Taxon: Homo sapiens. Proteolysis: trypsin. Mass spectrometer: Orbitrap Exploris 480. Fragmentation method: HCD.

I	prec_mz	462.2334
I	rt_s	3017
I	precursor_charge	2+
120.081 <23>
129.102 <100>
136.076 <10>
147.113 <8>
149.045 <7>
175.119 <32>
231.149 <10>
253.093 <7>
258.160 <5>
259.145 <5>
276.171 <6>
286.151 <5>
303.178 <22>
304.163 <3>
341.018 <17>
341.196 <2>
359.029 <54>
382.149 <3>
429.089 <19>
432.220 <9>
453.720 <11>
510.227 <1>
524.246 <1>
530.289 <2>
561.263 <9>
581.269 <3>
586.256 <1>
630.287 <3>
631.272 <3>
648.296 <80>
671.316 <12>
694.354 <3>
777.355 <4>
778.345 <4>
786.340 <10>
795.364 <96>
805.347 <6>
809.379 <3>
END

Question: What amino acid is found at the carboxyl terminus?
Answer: R (arginine).

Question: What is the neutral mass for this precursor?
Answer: In daltons, 922.452, from (m/z − 1.00728) × 2.

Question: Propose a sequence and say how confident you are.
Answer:
1) KFSEEQR (very high)

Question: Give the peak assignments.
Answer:
175.119,y1 +R
303.178,y2 +Q
432.220,y3 +E
561.263,y4 +E
648.296,y5 +S
795.364,y6 +F
276.171,b2 +KF
286.151,y2-NH3
630.287,y5-H2O
631.272,y5-NH3
777.355,y6-H2O
258.160,b2-H2O
259.145,b2-NH3
453.720,parent-NH3^2
120.081,immonium F